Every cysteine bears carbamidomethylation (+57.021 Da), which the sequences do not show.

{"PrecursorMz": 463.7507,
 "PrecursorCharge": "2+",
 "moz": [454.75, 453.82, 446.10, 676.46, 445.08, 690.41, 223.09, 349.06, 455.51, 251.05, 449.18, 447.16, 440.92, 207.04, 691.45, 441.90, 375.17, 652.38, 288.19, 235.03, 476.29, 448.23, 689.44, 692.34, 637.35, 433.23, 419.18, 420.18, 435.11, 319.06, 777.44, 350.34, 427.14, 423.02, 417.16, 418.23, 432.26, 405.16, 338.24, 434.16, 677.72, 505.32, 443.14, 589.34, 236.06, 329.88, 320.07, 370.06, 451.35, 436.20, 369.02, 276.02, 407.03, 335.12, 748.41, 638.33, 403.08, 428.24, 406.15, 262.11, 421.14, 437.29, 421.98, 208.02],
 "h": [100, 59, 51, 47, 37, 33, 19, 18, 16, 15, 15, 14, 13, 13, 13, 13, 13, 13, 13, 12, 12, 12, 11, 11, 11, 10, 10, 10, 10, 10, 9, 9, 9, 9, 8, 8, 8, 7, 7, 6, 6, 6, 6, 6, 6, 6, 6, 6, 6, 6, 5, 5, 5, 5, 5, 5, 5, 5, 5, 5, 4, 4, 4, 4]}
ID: SYSLTISR, confident, 99%
Modifications: none
Theoretical neutral mass: 925.4869 Da
Bond coverage: 5 of 7
Observed mass: 925.487 Da
Peptide ends: one end was not made by the enzyme
Peaks accounted for: y2+ at 262.11 | y3+ at 375.17 | y4+ at 476.29 | y5+ at 589.34 | y6+ at 676.46 | b2+ at 251.05 | b3+ at 338.24 | b4+ at 451.35 | b4-H2O+ at 433.23 | a2+ at 223.09 | precursor-H2O++ at 454.75

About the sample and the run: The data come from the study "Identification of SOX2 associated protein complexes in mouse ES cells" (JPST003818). Sample origin: Mus musculus. Sample conditions: strain: E14 embryonic stem cells; material: whole-cell extract; genotype: stable expression of Flag-HA-tagged SOX2; treatment: pull-down bait: Flag-HA-SOX2; extract: tandem affinity purification (anti-Flag M2, anti-HA), SDS-PAGE gel band. The proteins had been digested by trypsin. The experiment used LTQ Orbitrap Velos Pro as its mass spectrometer. Fragment masses are of low resolution, good to about 0.5 m/z.